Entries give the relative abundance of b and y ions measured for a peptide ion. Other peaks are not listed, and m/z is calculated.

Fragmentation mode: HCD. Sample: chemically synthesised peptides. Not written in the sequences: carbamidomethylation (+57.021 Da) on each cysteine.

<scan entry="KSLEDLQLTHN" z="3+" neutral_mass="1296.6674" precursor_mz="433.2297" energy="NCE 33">
<productMz>133.061 216.134 229.634 242.629 270.120 287.148 329.218 371.167 458.261 484.251 573.288 612.310 686.372 814.430</productMz>
<h>9 5 1 4 76 3 11 56 16 50 100 9 17 4</h>
<ann>"y1" "b2" "b4++" "y4++" "y2" "b5++" "b3" "y3" "b4" "y4" "b5" "y5" "b6" "b7"</ann>
</scan>

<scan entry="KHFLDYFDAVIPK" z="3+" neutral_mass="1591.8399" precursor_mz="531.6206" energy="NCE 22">
<productMz>147.113 228.663 244.166 264.181 266.161 321.174 357.250 395.229 402.706 413.230 456.318 476.240 527.355 533.753 569.272 618.806 641.341 642.382 664.350 675.348 723.874 732.880 789.451 804.404 951.472 952.514 1066.499 1067.541 1137.536 1236.605</productMz>
<h>2 1 54 1 5 20 18 26 33 5 21 52 36 60 28 25 18 100 2 14 1 1 39 29 8 14 3 5 5 8</h>
<ann>"y1" "y4++" "y2" "y5++" "b2" "b5++" "y3" "y7++" "b6++" "b3" "y4" "b7++" "y5" "b8++" "b9++" "b10++" "b5" "y6" "y11++" "b11++" "b12++" "y12++" "y7" "b6" "b7" "y8" "b8" "y9" "b9" "b10"</ann>
</scan>

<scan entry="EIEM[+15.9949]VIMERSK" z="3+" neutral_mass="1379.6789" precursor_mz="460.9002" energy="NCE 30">
<productMz>147.113 234.145 243.134 325.668 382.210 390.246 431.744 505.262 519.212 519.289 569.783 618.280 626.325 650.329 763.413 862.482</productMz>
<h>17 8 7 35 33 12 30 26 2 32 39 2 2 100 52 26</h>
<ann>"y1" "y2" "b2" "y5++" "y6++" "y3" "y7++" "y8++" "b4" "y4" "y9++" "b5" "y10++" "y5" "y6" "y7"</ann>
</scan>

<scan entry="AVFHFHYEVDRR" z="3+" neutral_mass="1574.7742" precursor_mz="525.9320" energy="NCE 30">
<productMz>166.114 171.113 175.119 273.161 318.181 331.220 419.214 455.240 487.744 545.315 561.278 602.309 629.807 674.358 703.342 739.367 752.876 1245.569</productMz>
<h>23 20 17 10 2 15 7 4 20 2 68 1 56 1 100 4 4 2</h>
<ann>"y2++" "b2" "y1" "y4++" "b3" "y2" "y6++" "b4" "y7++" "y4" "y8++" "b5" "y9++" "y5" "y10++" "b6" "y11++" "b10"</ann>
</scan>

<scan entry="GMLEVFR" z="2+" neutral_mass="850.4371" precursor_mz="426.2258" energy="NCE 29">
<productMz>175.119 189.069 302.153 322.187 332.195 421.256 550.298 663.382</productMz>
<h>12 27 5 12 6 48 79 100</h>
<ann>"y1" "b2" "b3" "y2" "y5++" "y3" "y4" "y5"</ann>
</scan>

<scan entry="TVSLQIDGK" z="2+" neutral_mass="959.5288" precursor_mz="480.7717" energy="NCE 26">
<productMz>201.123 204.134 288.155 319.161 380.714 430.248 432.245 560.304 673.388 760.420 859.488</productMz>
<h>32 5 4 4 1 1 5 7 6 100 2</h>
<ann>"b2" "y2" "b3" "y3" "y7++" "y8++" "y4" "y5" "y6" "y7" "y8"</ann>
</scan>

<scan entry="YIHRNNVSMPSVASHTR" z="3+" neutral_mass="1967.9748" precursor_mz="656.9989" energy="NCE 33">
<productMz>175.119 276.167 277.155 286.151 335.685 379.201 399.704 413.226 414.214 427.728 449.238 492.754 493.248 500.258 558.274 570.315 571.295 650.317 670.363 684.358 757.395 778.392 778.886 798.401 846.921 847.415 854.448 897.469 903.463 984.501 985.488 1072.520 1115.542</productMz>
<h>6 3 4 2 2 3 25 5 4 49 22 42 28 14 10 1 29 3 15 2 27 4 4 7 21 17 100 5 2 11 15 15 21</h>
<ann>"y1" "y2" "b2" "y5++" "y6++" "y7++" "b6++" "y3" "b3" "y8++" "b7++" "b8++" "y9++" "y4" "b9++" "b4" "y5" "b11++" "y6" "b5" "y7" "y14++" "b14++" "b6" "y15++" "b15++" "y8" "b7" "y16++" "b8" "y9" "y10" "b9"</ann>
</scan>

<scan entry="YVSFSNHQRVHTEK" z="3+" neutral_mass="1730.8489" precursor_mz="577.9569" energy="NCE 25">
<productMz>263.139 350.171 618.316 691.850 735.366 784.900 793.379</productMz>
<h>13 2 4 6 100 8 1</h>
<ann>"b2" "b3" "y10++" "y11++" "y12++" "y13++" "b13++"</ann>
</scan>

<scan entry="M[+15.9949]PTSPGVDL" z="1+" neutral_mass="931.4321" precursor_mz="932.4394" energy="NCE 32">
<productMz>245.095 247.129 346.143 346.197 403.219 433.175 500.271 587.304 686.318 785.404 801.345</productMz>
<h>20 4 5 4 2 11 100 18 6 4 2</h>
<ann>"b2" "y2" "b3" "y3" "y4" "b4" "y5" "y6" "b7" "y8" "b8"</ann>
</scan>